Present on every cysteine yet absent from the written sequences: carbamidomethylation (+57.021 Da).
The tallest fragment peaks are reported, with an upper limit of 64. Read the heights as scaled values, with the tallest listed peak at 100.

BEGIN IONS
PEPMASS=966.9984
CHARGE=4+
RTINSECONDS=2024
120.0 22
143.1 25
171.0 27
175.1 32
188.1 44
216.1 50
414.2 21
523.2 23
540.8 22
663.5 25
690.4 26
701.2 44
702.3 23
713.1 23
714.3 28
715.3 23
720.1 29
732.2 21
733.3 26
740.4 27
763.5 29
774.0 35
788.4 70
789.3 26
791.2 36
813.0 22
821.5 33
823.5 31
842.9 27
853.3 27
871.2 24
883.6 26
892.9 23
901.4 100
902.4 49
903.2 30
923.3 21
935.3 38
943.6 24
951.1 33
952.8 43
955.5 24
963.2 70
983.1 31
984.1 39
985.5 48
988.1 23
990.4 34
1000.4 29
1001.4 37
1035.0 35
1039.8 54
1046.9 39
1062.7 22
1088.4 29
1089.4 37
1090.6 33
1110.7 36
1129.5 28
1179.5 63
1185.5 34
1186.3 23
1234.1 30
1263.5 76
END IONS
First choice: NTN[+0.9840]GSQFFITTQPAPHLDNIHVVFGQVISGQELVR - low; alternatively NTNGSQFFITTQPAPHLDN[+0.9840]IHVVFGQVISGQELVR - very low; alternatively NTNGSQFFITTQPAPHLDNIHVVFGQ[+0.9840]VISGQELVR - very low
The site of the modification is ambiguous.
Neutral mass: 3863.964 Da
Fragment matches, taking the likeliest candidate:
ion	m/z
immonium F	120.0
y(1)	175.1
a(2)	188.1
b(2)	216.1
y(6)	701.2
y(6) 13C	702.3
b(7)-H2O	732.2
b(7)-NH3	733.3
y(7)	788.4
y(7) 13C	789.3
y(8)	901.4
y(8) 13C	902.4
y(26)^3+	952.8
y(27)^3+	990.4
y(9)	1000.4
y(29)^3+	1088.4
y(21)^2+	1179.5
y(11)	1185.5
y(11) 13C	1186.3
y(23)^2+	1263.5

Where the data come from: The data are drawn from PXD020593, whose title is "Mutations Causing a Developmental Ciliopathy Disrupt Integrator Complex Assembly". The study's record names Drosophila melanogaster and Homo sapiens. Digestion of the proteins employed trypsin. Instrument of acquisition: Orbitrap Fusion. Fragment m/z values are accurate only to about 0.5.